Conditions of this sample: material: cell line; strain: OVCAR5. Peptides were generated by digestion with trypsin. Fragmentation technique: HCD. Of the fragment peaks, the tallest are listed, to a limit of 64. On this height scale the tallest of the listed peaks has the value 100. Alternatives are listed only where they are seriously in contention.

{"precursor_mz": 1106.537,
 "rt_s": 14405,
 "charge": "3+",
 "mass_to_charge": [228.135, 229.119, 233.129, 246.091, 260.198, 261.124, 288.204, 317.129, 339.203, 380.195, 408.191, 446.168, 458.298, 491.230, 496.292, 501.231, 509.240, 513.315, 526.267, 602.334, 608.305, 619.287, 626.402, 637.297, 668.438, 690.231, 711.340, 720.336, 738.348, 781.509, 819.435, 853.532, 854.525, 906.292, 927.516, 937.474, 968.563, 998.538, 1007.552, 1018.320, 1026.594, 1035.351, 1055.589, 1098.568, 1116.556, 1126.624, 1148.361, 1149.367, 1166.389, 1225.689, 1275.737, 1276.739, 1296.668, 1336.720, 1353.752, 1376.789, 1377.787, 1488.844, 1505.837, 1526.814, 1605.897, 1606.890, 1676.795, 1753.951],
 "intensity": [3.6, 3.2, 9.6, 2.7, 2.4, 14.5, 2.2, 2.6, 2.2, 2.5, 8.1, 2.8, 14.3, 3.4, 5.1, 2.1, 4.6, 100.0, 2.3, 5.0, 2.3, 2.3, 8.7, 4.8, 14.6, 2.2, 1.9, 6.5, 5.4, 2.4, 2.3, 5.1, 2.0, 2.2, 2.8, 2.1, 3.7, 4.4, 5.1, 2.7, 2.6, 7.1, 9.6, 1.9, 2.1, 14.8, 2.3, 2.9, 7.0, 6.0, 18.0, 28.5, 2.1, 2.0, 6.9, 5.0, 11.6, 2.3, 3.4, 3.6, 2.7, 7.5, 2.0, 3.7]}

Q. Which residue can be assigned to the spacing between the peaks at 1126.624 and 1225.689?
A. Measured gap 99.065 versus residue mass 99.068: a match to valine (V).

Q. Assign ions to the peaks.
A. {"228.135": "internal-VQ", "246.091": "b2", "288.204": "y2", "317.129": "b3", "339.203": "internal-IPQ", "446.168": "b4", "496.292": "y4-NH3", "513.315": "y4", "626.402": "y5", "690.231": "b6", "853.532": "y7", "968.563": "y8", "1018.320": "b9-NH3", "1035.351": "b9", "1055.589": "y9", "1126.624": "y10", "1149.367": "b10-NH3", "1166.389": "b10", "1225.689": "y11", "1336.720": "y12-NH3", "1353.752": "y12"}

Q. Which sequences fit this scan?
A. MNAEEDSEEMPSLLTSTVQVASDNLIPQIR
Match confidence: 99%
Other possibilities: nothing close

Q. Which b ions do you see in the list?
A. b2, b3, b4, b6, b9 and b10.

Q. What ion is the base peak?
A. Identity of m/z 513.315: y4 - the last 4 residues (PQIR), charge 1+.

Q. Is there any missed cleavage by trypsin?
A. No, none.

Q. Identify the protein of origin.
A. Sp110 nuclear body protein (SP110, Q9HB58), residues 204 to 233.